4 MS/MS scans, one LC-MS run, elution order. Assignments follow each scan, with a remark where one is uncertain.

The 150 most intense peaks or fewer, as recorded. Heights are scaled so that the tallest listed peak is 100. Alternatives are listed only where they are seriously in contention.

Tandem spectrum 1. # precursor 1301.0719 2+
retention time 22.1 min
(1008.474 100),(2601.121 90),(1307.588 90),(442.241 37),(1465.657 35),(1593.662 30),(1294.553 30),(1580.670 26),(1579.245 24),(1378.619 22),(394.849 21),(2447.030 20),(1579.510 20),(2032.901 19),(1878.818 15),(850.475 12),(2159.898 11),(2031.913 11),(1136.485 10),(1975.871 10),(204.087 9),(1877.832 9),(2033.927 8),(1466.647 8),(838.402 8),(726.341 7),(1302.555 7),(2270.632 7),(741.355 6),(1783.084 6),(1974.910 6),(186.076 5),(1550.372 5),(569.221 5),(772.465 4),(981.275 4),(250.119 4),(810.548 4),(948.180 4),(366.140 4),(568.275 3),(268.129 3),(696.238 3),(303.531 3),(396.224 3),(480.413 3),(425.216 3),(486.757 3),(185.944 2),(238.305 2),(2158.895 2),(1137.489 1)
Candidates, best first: {"GPP(ox)GEDGPP(ox)GKDSAP(ox)GEP(ox)GPP(ox)GEP(ox)GPR": "likely, 65%"}
Assignments:
250.119,b3-H2O
268.129,b3
396.224,PP(ox)GK internal
425.216,y4-NH3
442.241,y4
569.221,b6
741.355,y7
838.402,y8
1008.474,y10
1136.485,b12
1137.489,b12 isotope
1294.553,b14
1307.588,y13
1378.619,y14
1465.657,y15
1580.670,y16
1593.662,b17
1878.818,y19
1975.871,y20
2032.901,y21
2159.898,b23
2447.030,y25
2601.121,precursor

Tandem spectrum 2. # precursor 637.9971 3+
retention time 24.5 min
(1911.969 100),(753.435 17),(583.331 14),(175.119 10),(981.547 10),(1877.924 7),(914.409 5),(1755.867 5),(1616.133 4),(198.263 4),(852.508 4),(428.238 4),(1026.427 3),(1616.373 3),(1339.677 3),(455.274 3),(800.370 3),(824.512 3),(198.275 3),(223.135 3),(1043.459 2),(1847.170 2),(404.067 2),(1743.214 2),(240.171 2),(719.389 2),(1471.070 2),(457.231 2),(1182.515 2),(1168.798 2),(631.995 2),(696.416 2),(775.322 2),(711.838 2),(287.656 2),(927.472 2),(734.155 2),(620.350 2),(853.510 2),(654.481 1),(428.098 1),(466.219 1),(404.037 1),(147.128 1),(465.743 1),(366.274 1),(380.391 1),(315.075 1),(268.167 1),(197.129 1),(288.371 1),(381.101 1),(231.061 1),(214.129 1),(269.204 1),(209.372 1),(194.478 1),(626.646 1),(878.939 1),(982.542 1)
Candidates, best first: {"(cam)-RLQQIGVENNEENRR": "likely, 65%"}
Assignments:
175.119,y1
214.129,b1
223.135,y3++
287.656,y4++
428.238,y3-NH3
455.274,b3
466.219,y7++
583.331,b4
631.995,precursor-H2O+++
696.416,b5
753.435,b6
800.370,y6-NH3
824.512,a7
852.508,b7
853.510,b7 isotope
914.409,y7-NH3
981.547,b8
982.542,b8 isotope
1043.459,y8-NH3
1911.969,precursor

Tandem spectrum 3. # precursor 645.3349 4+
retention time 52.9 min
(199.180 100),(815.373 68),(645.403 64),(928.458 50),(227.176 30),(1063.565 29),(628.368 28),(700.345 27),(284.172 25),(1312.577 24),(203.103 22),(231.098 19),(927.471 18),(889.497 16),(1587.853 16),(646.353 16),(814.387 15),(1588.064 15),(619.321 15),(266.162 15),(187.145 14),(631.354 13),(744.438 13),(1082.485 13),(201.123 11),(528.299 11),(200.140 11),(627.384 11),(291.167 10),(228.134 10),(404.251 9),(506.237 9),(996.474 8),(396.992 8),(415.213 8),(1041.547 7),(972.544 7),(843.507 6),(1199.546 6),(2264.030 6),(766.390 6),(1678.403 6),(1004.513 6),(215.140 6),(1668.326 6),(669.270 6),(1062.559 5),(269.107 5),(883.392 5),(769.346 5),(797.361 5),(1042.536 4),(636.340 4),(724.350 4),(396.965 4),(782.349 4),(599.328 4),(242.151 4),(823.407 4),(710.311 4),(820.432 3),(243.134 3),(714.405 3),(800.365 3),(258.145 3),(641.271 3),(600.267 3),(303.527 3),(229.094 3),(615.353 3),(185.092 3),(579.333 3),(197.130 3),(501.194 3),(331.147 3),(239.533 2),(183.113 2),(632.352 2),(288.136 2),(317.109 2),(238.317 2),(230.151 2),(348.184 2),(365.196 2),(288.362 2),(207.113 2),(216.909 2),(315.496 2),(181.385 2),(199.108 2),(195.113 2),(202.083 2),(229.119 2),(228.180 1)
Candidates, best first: {"LITESSNIHNISNNIINGDIMHK selected as M+1": "toss-up, 50%", "LITESSNIHNISNNIIN(deam)GDIMHK": "toss-up, 40%"}
Deamidation and a 13C precursor both add about 1 Da.
Assignments (top candidate):
199.180,a2
227.176,b2
228.180,b2 isotope
266.162,y2-H2O
284.172,y2
365.196,NIH internal
415.213,y3
528.299,y4
700.345,y6
797.361,y7-NH3
814.387,y7
927.471,y8

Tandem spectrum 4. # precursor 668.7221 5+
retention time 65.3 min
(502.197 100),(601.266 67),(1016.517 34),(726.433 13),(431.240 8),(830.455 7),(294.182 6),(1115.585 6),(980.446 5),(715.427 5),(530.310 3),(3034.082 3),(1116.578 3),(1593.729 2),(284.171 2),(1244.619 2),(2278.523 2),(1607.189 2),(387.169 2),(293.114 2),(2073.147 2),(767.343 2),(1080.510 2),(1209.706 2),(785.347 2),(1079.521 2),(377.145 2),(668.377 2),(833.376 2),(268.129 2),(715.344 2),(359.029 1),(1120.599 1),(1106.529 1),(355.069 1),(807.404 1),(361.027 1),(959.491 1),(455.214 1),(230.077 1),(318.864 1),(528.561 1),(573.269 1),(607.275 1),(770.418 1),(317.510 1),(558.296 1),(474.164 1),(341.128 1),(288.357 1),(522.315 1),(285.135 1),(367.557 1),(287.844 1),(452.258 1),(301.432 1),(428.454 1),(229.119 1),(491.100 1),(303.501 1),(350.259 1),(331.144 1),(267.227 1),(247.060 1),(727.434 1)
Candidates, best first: {"M(ox)GS(-h2o)LDVPSTGSVNDFLKDAYEVGEDGKVHFK": "long shot, 25%", "M(ox)GSLD(-h2o)VPSTGSVNDFLKDAYEVGEDGKVHFK": "long shot, 15%"}
Positional isomers that this scan does not fully resolve.
Assignments (top candidate):
229.119,LD internal
230.077,ND internal
285.135,HF internal
293.114,YE internal
294.182,y2
377.145,NDF internal
387.169,b4
431.240,y3
502.197,b5
530.310,y4
558.296,y10++
573.269,a6
601.266,b6
715.427,y6
767.343,b8-H2O
785.347,b8
830.455,y7
959.491,y8
1016.517,y9
1115.585,y10
1244.619,y11

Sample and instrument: This one is from Schistosoma mansoni. Recorded for this sample: material: esophageal fragment; time: adult, 45 days after mouse infection. The enzyme used for digestion was trypsin.